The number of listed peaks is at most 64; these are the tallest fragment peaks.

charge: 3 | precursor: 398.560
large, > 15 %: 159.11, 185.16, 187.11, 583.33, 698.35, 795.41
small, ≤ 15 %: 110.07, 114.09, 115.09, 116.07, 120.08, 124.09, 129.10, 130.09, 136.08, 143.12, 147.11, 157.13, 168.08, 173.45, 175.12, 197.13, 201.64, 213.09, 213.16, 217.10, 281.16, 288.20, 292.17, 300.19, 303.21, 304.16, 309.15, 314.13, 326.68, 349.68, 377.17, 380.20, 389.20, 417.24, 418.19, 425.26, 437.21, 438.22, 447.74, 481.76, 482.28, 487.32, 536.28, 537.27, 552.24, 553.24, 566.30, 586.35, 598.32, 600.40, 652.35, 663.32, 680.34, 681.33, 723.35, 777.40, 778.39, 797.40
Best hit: SVIVPN(deam)TGHLR
Estimated probability: 99%
Could also be: nothing close
Mods: deamidation on N6; Elemental formula: C52H88N16O16; Explained intensity: 72%; Bonds covered: 9 of 10; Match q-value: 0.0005; Precursor neutral mass: 1192.658 Da
Marked peaks:
* 110.07 = immonium H
* 159.11 = a2
* 175.12 = y1
* 185.16 = internal-VI-CO
* 187.11 = b2
* 197.13 = internal-VP
* 213.09 = internal-PN(deam)
* 213.16 = internal-VI
* 288.20 = y2
* 292.17 = y5(2+)
* 300.19 = b3
* 314.13 = internal-PN(deam)T
* 349.68 = y6(2+)
* 389.20 = y7-H2O(2+)
* 425.26 = y3
* 447.74 = y8(2+)
* 482.28 = y4
* 566.30 = y5-NH3
* 583.33 = y5
* 680.34 = y6-H2O
* 681.33 = y6-NH3
* 698.35 = y6
* 777.40 = y7-H2O
* 795.41 = y7

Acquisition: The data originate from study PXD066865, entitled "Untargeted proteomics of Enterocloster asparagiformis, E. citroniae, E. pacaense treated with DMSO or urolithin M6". Conditions of this sample: material: cell lysate; treatment: vehicle (DMSO); time: 4 h. Digest: trypsin. The data come from Orbitrap Fusion.